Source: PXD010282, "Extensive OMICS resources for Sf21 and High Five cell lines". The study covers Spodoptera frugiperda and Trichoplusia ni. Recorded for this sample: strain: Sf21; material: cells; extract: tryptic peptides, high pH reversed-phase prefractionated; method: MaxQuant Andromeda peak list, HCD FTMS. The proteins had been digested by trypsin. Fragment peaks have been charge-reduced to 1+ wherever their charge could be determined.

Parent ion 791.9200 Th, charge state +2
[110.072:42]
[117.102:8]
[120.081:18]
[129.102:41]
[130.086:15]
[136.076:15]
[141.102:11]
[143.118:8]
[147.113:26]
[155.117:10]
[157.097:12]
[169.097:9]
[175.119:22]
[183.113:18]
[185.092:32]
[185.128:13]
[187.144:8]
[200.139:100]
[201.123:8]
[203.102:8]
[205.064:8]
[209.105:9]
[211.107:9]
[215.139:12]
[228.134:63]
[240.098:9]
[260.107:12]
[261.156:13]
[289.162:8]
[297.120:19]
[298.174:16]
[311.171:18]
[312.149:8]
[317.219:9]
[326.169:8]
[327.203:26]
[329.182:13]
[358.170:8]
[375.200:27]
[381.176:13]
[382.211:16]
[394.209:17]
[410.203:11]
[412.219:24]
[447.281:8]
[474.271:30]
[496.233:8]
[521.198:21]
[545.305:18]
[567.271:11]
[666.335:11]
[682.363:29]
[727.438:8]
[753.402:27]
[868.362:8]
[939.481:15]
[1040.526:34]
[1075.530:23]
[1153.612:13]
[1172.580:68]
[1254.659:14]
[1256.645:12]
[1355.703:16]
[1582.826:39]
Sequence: NLTTITWAHAVNNK
Conf.: almost certain
Mods: none
Formula: C70H111N21O21
Theoretical neutral mass: 1581.8263 Da
Precursor mass error: -0.6 ppm
Backbone bonds with an ion: 12 of 13
Order not fixed by the main ion series: N1-L2
Peaks accounted for:
[110.072:42] <H immonium>
[117.102:8] <?>
[120.081:18] <?>
[129.102:41] <y1-H2O>
[130.086:15] <y1-NH3>
[136.076:15] <?>
[141.102:11] <?>
[143.118:8] <?>
[147.113:26] <y1>
[155.117:10] <?>
[157.097:12] <?>
[169.097:9] <?>
[175.119:22] <?>
[183.113:18] <?>
[185.092:32] <internal TT-H2O>
[185.128:13] <?>
[187.144:8] <internal LT-CO>
[200.139:100] <a2>
[201.123:8] <?>
[203.102:8] <internal TT>
[205.064:8] <?>
[209.105:9] <internal AH>
[211.107:9] <b2-NH3>
[215.139:12] <internal LT>
[228.134:63] <b2>
[240.098:9] <?>
[260.107:12] <?>
[261.156:13] <y2>
[289.162:8] <?>
[297.120:19] <?>
[298.174:16] <?>
[311.171:18] <b3-H2O>
[312.149:8] <?>
[317.219:9] <?>
[326.169:8] <?>
[327.203:26] <?>
[329.182:13] <b3>
[358.170:8] <y3-NH3>
[375.200:27] <y3>
[381.176:13] <?>
[382.211:16] <?>
[394.209:17] <?>
[410.203:11] <?>
[412.219:24] <b4-H2O>
[447.281:8] <?>
[474.271:30] <y4>
[496.233:8] <internal TWAH>
[521.198:21] <?>
[545.305:18] <y5>
[567.271:11] <?>
[666.335:11] <?>
[682.363:29] <y6>
[727.438:8] <?>
[753.402:27] <y7>
[868.362:8] <?>
[939.481:15] <y8>
[1040.526:34] <y9>
[1075.530:23] <?>
[1153.612:13] <y10>
[1172.580:68] <?>
[1254.659:14] <y11>
[1256.645:12] <?>
[1355.703:16] <y12>
[1582.826:39] <parent>